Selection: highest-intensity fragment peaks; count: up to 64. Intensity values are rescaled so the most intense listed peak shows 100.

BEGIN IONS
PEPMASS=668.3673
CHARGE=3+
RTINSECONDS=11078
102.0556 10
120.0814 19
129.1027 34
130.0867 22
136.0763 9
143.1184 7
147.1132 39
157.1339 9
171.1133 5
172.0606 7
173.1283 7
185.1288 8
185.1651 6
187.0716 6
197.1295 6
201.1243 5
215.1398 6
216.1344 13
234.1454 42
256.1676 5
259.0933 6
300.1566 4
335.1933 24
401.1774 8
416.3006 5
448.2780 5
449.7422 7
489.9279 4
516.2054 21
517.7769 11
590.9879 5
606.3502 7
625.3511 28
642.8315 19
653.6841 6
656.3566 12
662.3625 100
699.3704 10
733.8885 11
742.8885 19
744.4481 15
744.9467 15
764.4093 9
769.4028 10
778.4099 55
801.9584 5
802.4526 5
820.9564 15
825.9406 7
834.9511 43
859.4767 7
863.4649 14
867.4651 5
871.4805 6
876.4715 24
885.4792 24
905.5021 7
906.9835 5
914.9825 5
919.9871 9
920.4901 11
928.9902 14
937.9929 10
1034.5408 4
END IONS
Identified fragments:
mz,ion
102.06,a1
129.10,y1-H2O
130.09,y1-NH3
143.12,internal-LG-CO
147.11,y1
157.13,internal-AL-CO
171.11,internal-LG
173.13,internal-SL-CO
185.13,internal-AL
187.07,internal-GE
197.13,internal-LT-H2O
201.12,internal-SL
215.14,internal-LT
216.13,y2-H2O
234.15,y2
300.16,internal-LGE
335.19,y3
401.18,b3
448.28,y4
449.74,b7++
516.21,b4
606.35,y6
625.35,y17+++
642.83,b11++
662.36,p-H2O+++
699.37,b12++
733.89,b13-H2O++
742.89,b13++
744.45,y14++
744.95,y14++ 13C
769.40,b14-H2O++
778.41,b14++
801.96,y15++
825.94,b15-H2O++
834.95,b15++
859.48,y16++
876.47,b16-H2O++
885.48,b16++
905.50,y9
919.99,b17-H2O++
920.49,b17-H2O++ 13C
928.99,b17++
Assignment: ERDDILRSLGEISALTSK
Certainty: 99%
PTMs: none; Chemical formula: C84H147N25O31; Calculated mass: 2002.0695 Da; Cleavages seen: 13 of 17; Source protein: Vinculin (VCL, P18206); Position in protein: 427-444; Taxon: Homo sapiens; Precursor neutral mass: 2002.080 Da; Order not fixed by the main ion series: I5-R7, S8-L9, G10-E11

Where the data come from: Species of origin: Homo sapiens. The sample: material: colorectal tissue, microdissected cells (FFPE); clinical group: normal mucosa. Enzyme used for proteolysis: trypsin. Which fragmentation method? HCD.